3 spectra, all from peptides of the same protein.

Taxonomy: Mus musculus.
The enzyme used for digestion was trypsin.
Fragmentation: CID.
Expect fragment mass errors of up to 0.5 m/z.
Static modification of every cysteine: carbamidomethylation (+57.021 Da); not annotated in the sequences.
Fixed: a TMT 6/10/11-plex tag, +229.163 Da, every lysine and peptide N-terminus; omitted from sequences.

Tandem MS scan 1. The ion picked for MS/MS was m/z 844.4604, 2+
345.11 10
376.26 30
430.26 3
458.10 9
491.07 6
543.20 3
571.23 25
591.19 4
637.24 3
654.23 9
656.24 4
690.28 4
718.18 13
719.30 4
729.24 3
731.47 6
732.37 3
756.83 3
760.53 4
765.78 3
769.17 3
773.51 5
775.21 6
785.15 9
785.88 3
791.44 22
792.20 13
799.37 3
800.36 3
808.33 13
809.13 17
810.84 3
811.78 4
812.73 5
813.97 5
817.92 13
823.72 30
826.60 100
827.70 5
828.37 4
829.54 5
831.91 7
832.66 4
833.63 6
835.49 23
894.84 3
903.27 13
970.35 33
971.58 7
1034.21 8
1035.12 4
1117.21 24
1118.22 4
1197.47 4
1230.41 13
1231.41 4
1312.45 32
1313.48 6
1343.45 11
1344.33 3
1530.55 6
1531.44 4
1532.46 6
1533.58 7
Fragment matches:
* 376.26 = y1
* 491.07 = y2
* 654.23 = y3
* 785.15 = y4
* 970.35 = y6
* 1117.21 = y7
* 1230.41 = y8
* 1343.45 = y9
* 345.11 = b1
* 458.10 = b2
* 571.23 = b3
* 718.18 = b4
* 775.21 = b5
* 903.27 = b6
* 1034.21 = b7
* 1197.47 = b8
* 1312.45 = b9
* 637.24 = y3-NH3
* 430.26 = a2
* 543.20 = a3
* 690.28 = a4
* 835.49 = parent-H2O++
* 719.30 = b4 13C
* 1035.12 = b7 13C
* 1118.22 = y7 13C
* 1231.41 = y8 13C
* 1313.48 = b9 13C
* 1344.33 = y9 13C
Peptide call: DLLFGQMYDK - 0.99

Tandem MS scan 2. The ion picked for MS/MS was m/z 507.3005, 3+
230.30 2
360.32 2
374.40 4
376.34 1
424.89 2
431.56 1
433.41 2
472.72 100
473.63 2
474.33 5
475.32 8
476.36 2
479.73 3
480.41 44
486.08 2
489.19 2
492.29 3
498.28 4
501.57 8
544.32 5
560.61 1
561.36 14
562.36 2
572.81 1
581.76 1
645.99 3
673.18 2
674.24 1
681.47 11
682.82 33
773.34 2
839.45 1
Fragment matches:
* 433.41 = y2
* 561.36 = y3
* 374.40 = b2++
* 480.41 = b4++
* 501.57 = parent-H2O+++
* 562.36 = y3 13C
Peptide call: KCPDQGK - 0.99

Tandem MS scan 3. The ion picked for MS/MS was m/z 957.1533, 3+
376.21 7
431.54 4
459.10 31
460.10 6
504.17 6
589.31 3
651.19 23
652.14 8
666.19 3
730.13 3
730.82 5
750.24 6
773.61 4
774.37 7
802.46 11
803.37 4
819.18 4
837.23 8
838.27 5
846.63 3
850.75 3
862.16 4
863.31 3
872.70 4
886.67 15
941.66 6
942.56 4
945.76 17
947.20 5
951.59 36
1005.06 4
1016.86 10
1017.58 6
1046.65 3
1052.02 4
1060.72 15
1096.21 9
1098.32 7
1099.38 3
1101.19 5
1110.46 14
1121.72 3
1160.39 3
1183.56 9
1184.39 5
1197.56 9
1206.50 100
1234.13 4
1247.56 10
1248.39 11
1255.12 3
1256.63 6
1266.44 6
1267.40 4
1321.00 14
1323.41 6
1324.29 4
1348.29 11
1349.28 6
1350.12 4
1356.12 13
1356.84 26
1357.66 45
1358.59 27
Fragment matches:
* 376.21 = y1
* 504.17 = y2
* 651.19 = y3
* 750.24 = y4
* 837.23 = y5
* 1266.44 = y9
* 1206.50 = y20++
* 459.10 = b3
* 862.16 = b6
* 589.31 = b9++
* 666.19 = b11++
* 802.46 = b14++
* 850.75 = b15++
* 886.67 = b16++
* 1016.86 = b18++
* 1060.72 = b19++
* 1110.46 = b20++
* 1183.56 = b21++
* 1247.56 = b22++
* 1160.39 = b9-NH3
* 1197.56 = y20-NH3++ or y20-H2O++
* 460.10 = b3 13C
* 652.14 = y3 13C
* 838.27 = y5 13C
* 863.31 = b6 13C
* 1267.40 = y9 13C
Peptide call: GGDSCRPFAGPQSGPAFNSVFQK - 0.99

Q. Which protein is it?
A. Vacuolar protein sorting-associated protein 8 homolog (Vps8, Q0P5W1).

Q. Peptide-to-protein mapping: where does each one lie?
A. KCPDQGK (561-567), DLLFGQMYDK (593-602), GGDSCRPFAGPQSGPAFNSVFQK (1390-1412).

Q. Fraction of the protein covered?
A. 40 out of 1427 residues (3%).